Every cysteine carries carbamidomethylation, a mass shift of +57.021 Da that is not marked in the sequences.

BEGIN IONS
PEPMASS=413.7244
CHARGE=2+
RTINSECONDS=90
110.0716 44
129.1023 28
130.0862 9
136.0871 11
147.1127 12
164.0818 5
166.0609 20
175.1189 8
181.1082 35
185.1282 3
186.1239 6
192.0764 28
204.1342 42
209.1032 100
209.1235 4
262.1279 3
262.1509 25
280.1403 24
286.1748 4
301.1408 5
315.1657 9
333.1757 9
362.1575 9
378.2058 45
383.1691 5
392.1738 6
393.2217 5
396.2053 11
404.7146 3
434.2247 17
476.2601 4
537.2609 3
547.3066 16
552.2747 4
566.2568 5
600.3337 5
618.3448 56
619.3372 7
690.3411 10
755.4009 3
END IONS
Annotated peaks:
m/z 147.1127: y1
m/z 204.1342: y2
m/z 333.1757: y3
m/z 434.2247: y4
m/z 547.3066: y5
m/z 618.3448: y6
m/z 755.4009: y7
m/z 378.2058: y7++
m/z 209.1032: b2
m/z 280.1403: b3
m/z 393.2217: b4
m/z 129.1023: y1-H2O
m/z 130.0862: y1-NH3
m/z 186.1239: y2-H2O
m/z 315.1657: y3-H2O
m/z 600.3337: y6-H2O
m/z 262.1279: b3-H2O
m/z 476.2601: b5-H2O
m/z 181.1082: a2
m/z 404.7146: precursor-H2O++
m/z 185.1282: internal AL
m/z 286.1748: internal ALT
m/z 110.0716: Imm-H
Interpretation: AHALTEGK (99%)
Molecular formula: C35H59N11O12; Monoisotopic mass: 825.4345 Da; Precursor mass error: -0.3 ppm; Explained intensity: 75%; Cleavages seen: 7 of 7; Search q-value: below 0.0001; Protein: C-CAP/cofactor C-like domain-containing protein (AXG93_613s1030, A0A176VNS2); Residues: 136-143; Measured neutral mass: 825.434 Da; Order not shown by the fragments: none

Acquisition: Sampled organism(s): Marchantia polymorpha. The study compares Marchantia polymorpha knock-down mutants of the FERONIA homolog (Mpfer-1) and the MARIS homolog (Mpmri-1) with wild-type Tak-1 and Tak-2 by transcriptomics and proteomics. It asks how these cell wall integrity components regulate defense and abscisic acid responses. Sample conditions: run type: fraction series; material: thallus with rhizoids; pooled conditions: Tak-1, Tak-2, Mpfer-1, Mpmri-1; extract: strong cation exchange fractionation; fraction: SCX fraction 8. Peptides were produced with trypsin as the protease. Mass spectrometer Q Exactive Plus, fragmentation HCD.